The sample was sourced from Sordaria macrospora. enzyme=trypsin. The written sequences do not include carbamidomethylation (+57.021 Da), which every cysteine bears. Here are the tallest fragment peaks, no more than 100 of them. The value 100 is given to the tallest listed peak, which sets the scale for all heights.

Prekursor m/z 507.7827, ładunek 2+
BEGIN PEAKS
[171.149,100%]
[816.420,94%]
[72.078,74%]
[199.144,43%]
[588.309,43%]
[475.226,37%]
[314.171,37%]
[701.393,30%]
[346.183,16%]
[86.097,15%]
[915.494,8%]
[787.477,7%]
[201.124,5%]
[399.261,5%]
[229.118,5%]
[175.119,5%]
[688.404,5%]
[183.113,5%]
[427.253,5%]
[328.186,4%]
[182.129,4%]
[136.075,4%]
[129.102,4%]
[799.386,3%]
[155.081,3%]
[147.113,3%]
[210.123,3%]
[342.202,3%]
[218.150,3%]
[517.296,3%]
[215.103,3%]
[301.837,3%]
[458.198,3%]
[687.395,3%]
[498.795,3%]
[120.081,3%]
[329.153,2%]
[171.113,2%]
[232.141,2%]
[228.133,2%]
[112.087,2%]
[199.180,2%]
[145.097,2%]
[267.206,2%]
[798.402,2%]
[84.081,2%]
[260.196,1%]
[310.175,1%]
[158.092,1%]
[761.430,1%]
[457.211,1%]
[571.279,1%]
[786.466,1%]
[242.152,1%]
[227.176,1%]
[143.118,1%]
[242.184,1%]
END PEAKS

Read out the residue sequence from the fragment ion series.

Charge 2+ and m/z 507.7827 put the neutral mass of the precursor at 1013.551 Da.

y ladder from the C-terminus, baseline water + proton = 19.018:
y1 175.119: +156.101 = R
y2 232.141: +57.022 = G
y3 346.183: +114.042 = N
y4 475.226: +129.043 = E
y5 588.309: +113.083 = L/I
y6 701.393: +113.084 = L/I
y7 816.420: +115.027 = D
y8 915.494: +99.074 = V
From the last y ion up to MH+: 99.06 = V

b ladder from the N-terminus, baseline proton = 1.007:
b2 199.144: +198.137 = a gap consistent with V + V
b3 314.171: +115.027 = D
b4 427.253: +113.082 = L/I

The match is the peptide VVDLIENGR. Its calculated mass is 1013.551 Da. The masses do not tell L from I, so that choice is not read from the ladders.

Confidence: near certain, 99%
Assignments:
171.149 → a2
816.420 → y7
199.144 → b2
588.309 → y5
475.226 → y4
314.171 → b3
701.393 → y6
346.183 → y3
86.097 → L/I immonium
915.494 → y8
201.124 → int DL-CO
399.261 → a4
229.118 → int DL
175.119 → y1
427.253 → b4
328.186 → int VDL
342.202 → int DLI
215.103 → int VD
458.198 → y4-NH3
329.153 → y3-NH3
232.141 → y2
112.087 → R-NH3 immonium
199.180 → int LI-CO
798.402 → y7-H2O
158.092 → y1-NH3
457.211 → y4-H2O
571.279 → y5-NH3
227.176 → int LI